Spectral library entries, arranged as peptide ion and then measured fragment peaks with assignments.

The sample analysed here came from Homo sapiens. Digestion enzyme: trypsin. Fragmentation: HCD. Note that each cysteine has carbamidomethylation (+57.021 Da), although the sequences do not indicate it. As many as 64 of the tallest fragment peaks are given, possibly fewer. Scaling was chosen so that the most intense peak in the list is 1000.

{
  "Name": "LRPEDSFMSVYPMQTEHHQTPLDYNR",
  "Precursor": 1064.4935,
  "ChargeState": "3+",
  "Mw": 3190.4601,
  "ms2": [[253.165, 343, "b2-NH3"], [270.191, 184, "b2"], [275.124, 43, "y4-H2O²⁺"], [452.224, 1000, "y3"], [496.288, 106, "b4"], [523.242, 43, "b9-H2O²⁺"], [532.242, 43, "b9²⁺"], [567.252, 122, "y4"], [572.279, 227, "y9²⁺"], [611.315, 504, "b5"], [640.806, 337, "y10²⁺"], [696.315, 45, "y11-H2O²⁺"], [772.367, 43], [777.386, 643, "y6"], [846.409, 85], [878.435, 508, "y7"], [933.929, 425, "y15²⁺"], [976.459, 68, "b8"], [988.481, 47, "y8-H2O"], [989.467, 183, "y8-NH3"], [1006.492, 445, "y8"], [1010.965, 42], [1015.461, 168, "y16²⁺"], [1024.956, 107, "b17²⁺"], [1025.453, 222, "b17²⁺ isotope"], [1044.487, 88], [1045.476, 111, "b9-H2O"], [1049.826, 121], [1058.501, 238, "prec-H2O³⁺"], [1058.824, 715, "prec-NH3³⁺"], [1079.490, 78], [1079.993, 132], [1093.495, 195, "b18²⁺"], [1108.503, 82, "y18²⁺"], [1134.562, 140, "a10"], [1143.555, 573, "y9"], [1157.516, 259, "b19²⁺"], [1162.555, 324, "b10"], [1186.539, 46], [1199.038, 132, "b20-H2O²⁺"], [1204.595, 45], [1208.033, 114, "b20²⁺"], [1208.552, 127], [1209.035, 137], [1280.587, 158], [1291.099, 150, "y21²⁺"], [1291.576, 244], [1297.627, 176, "a11"], [1299.620, 49], [1313.610, 44], [1325.614, 536, "b11"], [1349.106, 84], [1370.636, 280, "b23²⁺"], [1461.653, 183, "y24²⁺"], [1462.135, 219], [1509.686, 47], [1510.687, 133, "y12"], [1866.869, 164, "y15"], [1867.831, 188], [1883.889, 44], [1911.864, 259, "b16"], [1912.838, 248], [1913.818, 186], [2048.898, 85, "b17"]]
}
Estimated probability: 0.99

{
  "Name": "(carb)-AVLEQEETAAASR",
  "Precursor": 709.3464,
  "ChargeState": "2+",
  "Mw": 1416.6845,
  "ms2": [[120.081, 120], [129.102, 90], [136.076, 50], [143.118, 48], [147.113, 76], [161.128, 46], [171.112, 57], [173.055, 67], [175.119, 237, "y1"], [185.164, 95, "int. VL-CO"], [186.123, 153, "a2"], [187.071, 43], [199.180, 75], [201.123, 55], [213.087, 61], [213.160, 106, "int. VL"], [214.118, 1000, "b2"], [215.139, 114, "int. LE-CO"], [226.118, 45], [240.097, 110, "int. EQ-H2O"], [241.082, 53], [243.133, 283, "int. LE"], [244.133, 48], [258.108, 95, "int. EQ"], [262.151, 229, "y2"], [276.155, 77], [285.159, 45], [286.139, 83], [299.206, 80, "a3"], [327.202, 431, "b3"], [333.187, 259, "y3"], [342.201, 106, "int. VLE"], [361.171, 66], [369.138, 45, "int. EQE-H2O"], [371.193, 103, "int. LEQ"], [387.152, 62, "int. EQE"], [404.225, 292, "y4"], [423.222, 44], [456.245, 109, "b4"], [472.725, 87, "y9-H2O²⁺"], [475.261, 237, "y5"], [576.310, 358, "y6"], [665.349, 68], [666.355, 77], [687.347, 58, "y7-H2O"], [691.333, 61], [692.334, 87], [705.351, 473, "y7"], [713.347, 63, "b6"], [816.383, 75, "y8-H2O"], [834.392, 563, "y8"], [875.357, 137], [890.383, 143], [944.439, 166, "y9-H2O"], [945.432, 221, "y9-NH3"], [962.451, 680, "y9"], [989.459, 44], [1009.485, 42], [1056.460, 79], [1073.484, 147, "y10-H2O"], [1091.495, 685, "y10"], [1187.539, 55], [1192.538, 54], [1204.580, 268, "y11"]]
}
Estimated probability: 0.99

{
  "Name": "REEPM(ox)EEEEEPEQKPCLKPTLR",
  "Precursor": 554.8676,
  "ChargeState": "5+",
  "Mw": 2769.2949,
  "ms2": [[193.097, 133], [195.076, 69], [201.123, 66], [213.087, 83], [227.102, 121, "int. EP"], [231.097, 116, "int. EE-CO"], [233.624, 87], [239.150, 58], [240.133, 77], [241.081, 321, "int. EE-H2O"], [259.092, 218, "int. EE"], [284.147, 62], [286.150, 137, "b2"], [298.143, 81], [330.144, 69, "b5²⁺"], [352.113, 69], [355.160, 123, "int. PEQ"], [362.665, 107], [370.124, 141, "int. EEE-H2O"], [374.137, 70, "int. EPM(ox)"], [387.198, 151, "a3"], [388.132, 62, "int. EEE"], [397.181, 70, "b3-H2O"], [415.192, 1000, "b3"], [427.186, 76], [483.258, 76, "int. PEQK"], [486.303, 429, "y4"], [489.609, 424, "y12³⁺"], [492.785, 223, "y8²⁺"], [512.246, 311, "b4"], [526.619, 154], [538.464, 57], [538.658, 113], [538.862, 74], [542.065, 93, "prec-CH4SO⁵⁺"], [542.266, 246, "prec-CH4SO⁵⁺ isotope"], [542.466, 123, "prec-CH4SO⁵⁺ 2nd isotope"], [542.666, 75, "prec-CH4SO⁵⁺ 3rd isotope"], [556.833, 73, "y9²⁺"], [557.334, 116], [567.289, 59], [611.745, 67], [612.353, 107, "y10-NH3²⁺"], [612.647, 186], [613.327, 73], [614.399, 62, "y5"], [618.981, 66], [620.863, 92, "y10²⁺"], [621.252, 69], [655.993, 67], [659.278, 191, "b5"], [685.883, 60], [698.679, 83], [725.898, 57], [733.908, 664, "y12²⁺"], [788.324, 124, "b6"], [789.424, 63, "y13-H2O²⁺"], [789.931, 92, "y13-H2O²⁺ isotope"], [798.423, 63], [854.438, 60, "y14-NH3²⁺"], [863.456, 65], [898.414, 63], [900.853, 149], [984.564, 396, "y8"]]
}
Estimated probability: 0.99

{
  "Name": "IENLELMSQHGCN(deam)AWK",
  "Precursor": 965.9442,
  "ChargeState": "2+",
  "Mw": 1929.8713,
  "ms2": [[147.113, 238, "y1"], [159.092, 243, "Imm-W"], [200.139, 93, "int. NL-CO"], [213.086, 461], [215.138, 198, "a2"], [226.082, 67], [227.102, 246], [228.133, 107, "int. NL"], [231.098, 107], [243.133, 387, "b2"], [276.155, 86], [316.165, 70, "y2-NH3"], [326.171, 317], [333.191, 392, "y2"], [356.144, 245], [357.176, 741, "b3"], [404.227, 563, "y3"], [432.276, 78], [457.191, 78], [462.232, 90], [470.260, 109, "b4"], [486.219, 74, "int. ENLE"], [519.254, 219, "y4"], [582.279, 185, "b5-NH3"], [599.301, 223, "b5"], [712.382, 231, "b6"], [736.302, 523, "y6"], [766.910, 68], [793.378, 797], [793.878, 1000], [816.274, 83], [844.881, 203, "y14²⁺"], [850.421, 222], [872.947, 541], [874.349, 88], [949.471, 92], [955.962, 119], [956.971, 209], [971.492, 89], [1058.521, 280, "b9"], [1075.400, 69], [1088.452, 601, "y9"], [1124.530, 106], [1129.559, 100], [1130.561, 221], [1185.031, 72], [1196.561, 83], [1219.491, 604, "y10"], [1230.604, 93], [1232.618, 80], [1315.568, 69], [1332.576, 561, "y11"], [1360.669, 73], [1412.636, 104, "b12"], [1417.612, 73], [1443.643, 73], [1461.616, 197, "y12"], [1462.637, 101], [1463.616, 107], [1527.640, 113, "b13"], [1528.660, 191], [1585.738, 474], [1598.688, 107, "b14"], [1599.717, 188]]
}
Estimated probability: 0.99